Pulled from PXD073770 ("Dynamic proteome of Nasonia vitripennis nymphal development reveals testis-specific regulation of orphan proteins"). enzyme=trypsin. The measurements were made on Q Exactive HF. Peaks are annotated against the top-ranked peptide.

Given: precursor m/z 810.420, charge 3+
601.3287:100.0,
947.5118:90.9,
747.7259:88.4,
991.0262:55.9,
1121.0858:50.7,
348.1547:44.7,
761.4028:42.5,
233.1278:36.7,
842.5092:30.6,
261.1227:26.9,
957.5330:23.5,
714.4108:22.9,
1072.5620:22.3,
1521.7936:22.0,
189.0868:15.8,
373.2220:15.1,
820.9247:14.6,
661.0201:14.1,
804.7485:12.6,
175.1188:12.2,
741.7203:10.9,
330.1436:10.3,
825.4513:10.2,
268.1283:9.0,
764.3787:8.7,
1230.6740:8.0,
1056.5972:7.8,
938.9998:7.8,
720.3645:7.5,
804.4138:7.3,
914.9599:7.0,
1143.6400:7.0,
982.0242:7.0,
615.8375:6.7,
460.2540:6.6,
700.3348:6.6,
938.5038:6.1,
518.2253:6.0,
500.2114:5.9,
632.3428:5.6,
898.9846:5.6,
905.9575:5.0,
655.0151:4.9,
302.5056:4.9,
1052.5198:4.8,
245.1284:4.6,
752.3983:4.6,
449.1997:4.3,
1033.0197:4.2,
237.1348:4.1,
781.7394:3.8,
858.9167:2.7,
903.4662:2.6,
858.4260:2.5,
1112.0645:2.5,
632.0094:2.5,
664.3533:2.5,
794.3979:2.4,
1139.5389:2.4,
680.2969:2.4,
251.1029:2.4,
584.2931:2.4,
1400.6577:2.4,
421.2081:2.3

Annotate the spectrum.
601.3287 [y5]; 947.5118 [y17^2+]; 747.7259 [y20^3+]; 991.0262 [y18^2+]; 1121.0858 [y20^2+]; 348.1547 [int(PYS)]; 761.4028 [y14^2+]; 233.1278 [int(PY-28)]; 842.5092 [y7]; 261.1227 [int(PY)]; 957.5330 [y8]; 714.4108 [y6]; 1072.5620 [y19^2+]; 1521.7936 [y14]; 189.0868 [b2]; 373.2220 [int(PFK)]; 804.7485 [parent-17^3+]; 175.1188 [y1]; 330.1436 [int(PYS-18)]; 825.4513 [y15^2+]; 268.1283 [b3-18]; 1230.6740 [y11]; 1056.5972 [y9]; 938.9998 [y17-17^2+]; 804.4138 [parent-18^3+]; 914.9599 [b17^2+]; 1143.6400 [y10]; 982.0242 [y18-18^2+]; 615.8375 [y11^2+]; 460.2540 [int(SPFK)]; 938.5038 [y17-18^2+]; 518.2253 [b5-18]; 898.9846 [y16^2+]; 905.9575 [b17-18^2+]; 245.1284 [int(PF)]; 752.3983 [y14-18^2+]; 449.1997 [b4]; 858.4260 [b16^2+]; 664.3533 [int(PFKPGH)]; 251.1029 [int(YS)]; 421.2081 [a4]

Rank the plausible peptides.
STPYSPFKPGHSSVDKIPISER
Probability: 99%
Lower-ranked matches: none